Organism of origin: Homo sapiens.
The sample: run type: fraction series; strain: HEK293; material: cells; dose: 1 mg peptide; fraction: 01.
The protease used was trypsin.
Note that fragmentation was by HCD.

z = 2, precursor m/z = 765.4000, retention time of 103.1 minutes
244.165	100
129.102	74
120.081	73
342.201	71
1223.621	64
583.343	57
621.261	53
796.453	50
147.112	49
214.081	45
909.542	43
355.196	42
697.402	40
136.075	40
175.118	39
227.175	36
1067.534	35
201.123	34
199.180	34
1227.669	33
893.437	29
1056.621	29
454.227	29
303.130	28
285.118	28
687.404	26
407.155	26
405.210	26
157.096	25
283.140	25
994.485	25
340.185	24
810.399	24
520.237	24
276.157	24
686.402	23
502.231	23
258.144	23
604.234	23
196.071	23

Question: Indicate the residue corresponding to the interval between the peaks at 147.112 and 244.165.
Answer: For a gap of 97.053, the match is proline (P), with residue mass 97.053.

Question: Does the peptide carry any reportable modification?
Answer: Yes. Reportable: carbamylation on the N-terminus.

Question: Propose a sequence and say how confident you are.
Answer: (carb)-STAGNFLVNPLEPK
Estimated probability: 0.99

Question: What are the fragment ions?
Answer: imm(F) at 120.081, y1-H2O at 129.102, y1 at 147.112, b2-H2O at 214.081, y2 at 244.165, b3-H2O at 285.118, b3 at 303.130, internal PLE at 340.185, y3-H2O at 355.196, internal NPLE at 454.227, y5 at 583.343, b6-NH3 at 604.234, b6 at 621.261, y7 at 796.453, y8 at 909.542, y11 at 1227.669

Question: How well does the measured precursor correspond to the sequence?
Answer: The error is -2.0 ppm relative to the theoretical m/z of 765.4016.

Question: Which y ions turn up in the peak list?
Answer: y1, y2, y5, y7, y8 and y11.